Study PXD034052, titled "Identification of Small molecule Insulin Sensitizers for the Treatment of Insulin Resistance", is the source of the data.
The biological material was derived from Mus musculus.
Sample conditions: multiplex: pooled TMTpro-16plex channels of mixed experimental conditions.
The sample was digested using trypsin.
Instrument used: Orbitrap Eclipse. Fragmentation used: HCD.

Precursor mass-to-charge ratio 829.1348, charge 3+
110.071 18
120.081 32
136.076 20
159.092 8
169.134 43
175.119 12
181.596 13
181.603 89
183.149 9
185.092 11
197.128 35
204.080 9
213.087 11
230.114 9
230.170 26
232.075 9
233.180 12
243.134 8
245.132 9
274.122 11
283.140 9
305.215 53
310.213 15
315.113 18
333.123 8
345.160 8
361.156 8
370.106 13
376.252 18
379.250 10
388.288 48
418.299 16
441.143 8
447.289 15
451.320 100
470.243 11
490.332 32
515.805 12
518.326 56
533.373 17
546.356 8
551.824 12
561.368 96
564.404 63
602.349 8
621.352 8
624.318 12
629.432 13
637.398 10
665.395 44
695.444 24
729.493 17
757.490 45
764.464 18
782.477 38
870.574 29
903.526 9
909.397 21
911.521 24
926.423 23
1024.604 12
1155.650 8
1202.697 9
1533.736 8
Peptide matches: {"AGK[+304.2071]PVIC[+57.0215]ATQMLESMIK[+304.2071]": 0.99}
Mods: a TMTpro tag on K3, carbamidomethylation on C7 and a TMTpro tag on K17; Elemental formula: C96[13C]14H191N23[15N]4O30S3; Monoisotopic mass: 2484.3763 Da; Mass error: +2.5 ppm; Matched intensity: 46%; Protein's organism: Mus musculus; Order not fixed by the main ion series: A1-K3, P4-V5, A8-T9
Assigned peaks: 305.215 = intact tag, 310.213 = internal PVI, 315.113 = internal C[+57.0215]AT-H2O, 333.123 = internal C[+57.0215]AT, 345.160 = internal IC[+57.0215]A, 361.156 = internal TQM, 379.250 = b5++, 451.320 = y1, 470.243 = internal PVIC[+57.0215], 515.805 = b7++, 533.373 = a3, 561.368 = b3, 564.404 = y2, 629.432 = internal K[+304.2071]PV, 695.444 = y3, 729.493 = a5, 757.490 = b5, 764.464 = y4-H2O, 782.477 = y4, 870.574 = b6, 911.521 = y5, 1024.604 = y6, 1155.650 = y7, 1202.697 = b9